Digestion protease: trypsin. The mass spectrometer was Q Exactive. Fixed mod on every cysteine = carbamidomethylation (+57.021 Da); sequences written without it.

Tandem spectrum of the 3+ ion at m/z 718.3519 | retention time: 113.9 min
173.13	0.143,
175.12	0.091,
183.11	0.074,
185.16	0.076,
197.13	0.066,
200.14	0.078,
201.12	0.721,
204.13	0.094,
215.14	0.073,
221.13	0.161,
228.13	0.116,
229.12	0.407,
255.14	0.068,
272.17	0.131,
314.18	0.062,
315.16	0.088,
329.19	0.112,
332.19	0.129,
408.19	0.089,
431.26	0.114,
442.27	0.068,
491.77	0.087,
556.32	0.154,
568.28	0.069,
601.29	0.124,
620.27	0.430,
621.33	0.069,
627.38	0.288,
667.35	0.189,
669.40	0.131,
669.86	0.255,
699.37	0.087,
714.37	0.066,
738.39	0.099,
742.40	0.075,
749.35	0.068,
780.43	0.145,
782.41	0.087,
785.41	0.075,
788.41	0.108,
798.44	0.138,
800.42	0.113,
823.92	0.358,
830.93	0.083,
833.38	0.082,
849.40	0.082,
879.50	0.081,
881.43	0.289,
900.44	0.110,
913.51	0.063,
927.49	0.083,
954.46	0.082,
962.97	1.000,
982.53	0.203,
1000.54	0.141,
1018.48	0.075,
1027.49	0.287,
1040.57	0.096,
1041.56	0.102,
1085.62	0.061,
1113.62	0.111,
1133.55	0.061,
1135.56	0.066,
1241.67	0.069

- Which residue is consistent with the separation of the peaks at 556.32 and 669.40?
  The match is leucine or isoleucine (L/I): gap 113.08, residue mass 113.08.

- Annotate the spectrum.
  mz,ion
175.12,y1 +R
272.17,y2 +P
329.19,y3 +G
442.27,y4 +L
556.32,y5 +N
669.40,y6 +L
798.44,y7 +E
927.49,y8 +E
1040.57,y9 +L
788.41,y13^2
823.92,y14^2 +A
881.43,y15^2 +D
962.97,y16^2 +Y
1027.49,y17^2 +E
229.12,b2 +VE
255.14,y2-17
780.43,y7-18
954.46,y16-17^2
1018.48,y17-18^2
201.12,a2
200.14,internal-LN-28
228.13,internal-LN

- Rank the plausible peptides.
  VEYDAYRTDLEELNLGPR (confident)
Probably co-isolated: VTDRNITLSLVANPSHLEAVDPVVQGK, 4+, precursor 718.89. Ions: y2 204.13, y3 332.19, y4 431.26, y6 627.38, b6 699.37, y7 742.40, b7 800.42, b8 913.51, b9 1000.54, b10 1113.62